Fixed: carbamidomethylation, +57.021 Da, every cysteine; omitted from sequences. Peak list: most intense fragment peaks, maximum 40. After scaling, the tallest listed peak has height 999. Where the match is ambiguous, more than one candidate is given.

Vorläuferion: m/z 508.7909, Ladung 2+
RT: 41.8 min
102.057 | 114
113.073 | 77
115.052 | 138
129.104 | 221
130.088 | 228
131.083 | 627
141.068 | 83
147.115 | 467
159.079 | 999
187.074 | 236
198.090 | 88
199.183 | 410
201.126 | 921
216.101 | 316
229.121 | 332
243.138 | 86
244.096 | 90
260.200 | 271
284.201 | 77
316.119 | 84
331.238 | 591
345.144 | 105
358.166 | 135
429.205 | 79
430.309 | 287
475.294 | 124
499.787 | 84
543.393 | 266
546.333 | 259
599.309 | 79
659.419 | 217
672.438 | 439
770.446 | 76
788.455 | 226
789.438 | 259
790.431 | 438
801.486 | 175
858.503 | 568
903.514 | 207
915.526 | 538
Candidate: TGGEELVALK
Assignment confidence: 99%
Elemental formula: C44H77N11O16
Intensity explained: 66%
Backbone bonds with an ion: 9 of 9
Protein match: ABC transporter ATP-binding protein (RAK27_02260, A0AAW9JYS4)
Location: 13-22
Species: Carnobacterium maltaromaticum
Observed mass: 1015.567 Da
Order taken from the database: none
Peaks accounted for:
147.115 y(1)
260.200 y(2)
331.238 y(3)
430.309 y(4)
543.393 y(5)
672.438 y(6)
801.486 y(7)
858.503 y(8)
915.526 y(9)
159.079 b(2)
216.101 b(3)
345.144 b(4)
129.104 y(1)-H2O
130.088 y(1)-NH3
141.068 b(2)-H2O
198.090 b(3)-H2O
131.083 a(2)
499.787 precursor-H2O²⁺
115.052 int. GG
187.074 int. GE
243.138 int. EL
244.096 int. GGE
284.201 int. LVA
316.119 int. GEE
429.205 int. GEEL
102.057 imm. E

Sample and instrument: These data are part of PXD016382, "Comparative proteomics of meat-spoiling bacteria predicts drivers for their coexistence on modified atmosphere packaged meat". Recorded for this sample: material: bacterial cells; medium: meat simulation medium; time: exponential growth phase. The protease here was trypsin. How were the spectra acquired? On Q Exactive HF-X, using HCD.